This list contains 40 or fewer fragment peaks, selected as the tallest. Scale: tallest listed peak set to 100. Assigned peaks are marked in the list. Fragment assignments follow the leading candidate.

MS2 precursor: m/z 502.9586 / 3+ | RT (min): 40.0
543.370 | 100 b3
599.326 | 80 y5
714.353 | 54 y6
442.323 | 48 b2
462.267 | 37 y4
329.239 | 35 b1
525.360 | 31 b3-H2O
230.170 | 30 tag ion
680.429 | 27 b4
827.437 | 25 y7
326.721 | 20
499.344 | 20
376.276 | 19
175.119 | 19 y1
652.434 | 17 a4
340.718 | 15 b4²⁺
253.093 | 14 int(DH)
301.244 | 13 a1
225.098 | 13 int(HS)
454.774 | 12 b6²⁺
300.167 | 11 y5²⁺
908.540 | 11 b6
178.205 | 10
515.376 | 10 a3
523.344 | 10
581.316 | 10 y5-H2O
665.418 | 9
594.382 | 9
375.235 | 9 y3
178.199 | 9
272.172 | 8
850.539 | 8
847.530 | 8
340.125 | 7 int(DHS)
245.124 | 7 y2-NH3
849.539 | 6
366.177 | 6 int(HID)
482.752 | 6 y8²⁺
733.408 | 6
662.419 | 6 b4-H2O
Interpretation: [+229.1629]-VLTHIDHSLSR, 99%
Chemical formula: C63[13C]4H112N19[15N]O19
Monoisotopic mass: 1505.8517 Da
Intensity explained: 82%
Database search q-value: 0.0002
Protein match: Methionine--tRNA ligase, cytoplasmic (Mars1, Q68FL6)
Location: 120-130
Protein's organism: Mus musculus

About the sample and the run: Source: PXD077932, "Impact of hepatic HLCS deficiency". Taxonomy: Mus musculus. The digest was prepared with trypsin. Spectra were recorded on Orbitrap Fusion Lumos using HCD fragmentation.